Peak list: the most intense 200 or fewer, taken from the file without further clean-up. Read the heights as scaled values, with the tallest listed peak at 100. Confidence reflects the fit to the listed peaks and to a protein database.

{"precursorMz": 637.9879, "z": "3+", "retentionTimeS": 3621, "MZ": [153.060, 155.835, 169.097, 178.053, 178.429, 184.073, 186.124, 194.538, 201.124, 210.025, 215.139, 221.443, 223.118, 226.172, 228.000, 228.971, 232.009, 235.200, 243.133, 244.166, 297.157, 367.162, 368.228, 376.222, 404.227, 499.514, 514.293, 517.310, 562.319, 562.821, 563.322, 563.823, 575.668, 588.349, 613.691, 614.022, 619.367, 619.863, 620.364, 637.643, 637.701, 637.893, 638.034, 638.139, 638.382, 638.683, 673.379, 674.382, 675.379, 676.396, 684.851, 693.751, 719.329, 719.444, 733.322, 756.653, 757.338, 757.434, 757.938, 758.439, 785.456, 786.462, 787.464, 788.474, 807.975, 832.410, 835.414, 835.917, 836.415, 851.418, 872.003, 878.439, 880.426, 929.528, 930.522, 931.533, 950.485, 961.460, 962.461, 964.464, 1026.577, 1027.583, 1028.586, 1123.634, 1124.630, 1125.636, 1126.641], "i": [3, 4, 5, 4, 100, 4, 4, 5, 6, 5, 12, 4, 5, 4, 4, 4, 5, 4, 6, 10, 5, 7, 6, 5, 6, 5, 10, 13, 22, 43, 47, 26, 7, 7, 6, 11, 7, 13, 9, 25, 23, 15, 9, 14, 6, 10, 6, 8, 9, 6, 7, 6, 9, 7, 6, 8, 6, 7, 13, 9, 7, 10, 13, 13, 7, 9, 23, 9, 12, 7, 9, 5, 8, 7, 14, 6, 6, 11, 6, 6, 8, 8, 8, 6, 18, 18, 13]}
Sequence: EIDSVKYLEC(cam)SALTQR
Estimated confidence: 0.90
Could also be: n/a
Modifications: carbamidomethylation on C10; Chemical formula: C81H134N22O29S; Calculated mass: 1910.9408 Da; Precursor error: +0.6 ppm; Explained intensity: 11%; Bond coverage: 8 of 15; Precursor neutral mass: 1910.942 Da
Annotated peaks:
* 835.41 = b7
* 517.31 = y4
* 215.14 = a2
* 836.42 = b7 isotope
* 675.38 = y6
* 684.85 = y11^2
* 588.35 = y5
* 404.23 = y3
* 964.46 = y8
* 243.13 = b2

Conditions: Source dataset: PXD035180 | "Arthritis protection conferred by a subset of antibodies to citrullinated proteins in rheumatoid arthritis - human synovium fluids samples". The sample was sourced from Homo sapiens. Recorded for this sample: material: synovial fluid, immunoprecipitated; clinical group: rheumatoid arthritis. The protease used was trypsin. The fragmentation method was HCD, and the measurements were made on Orbitrap Fusion Lumos.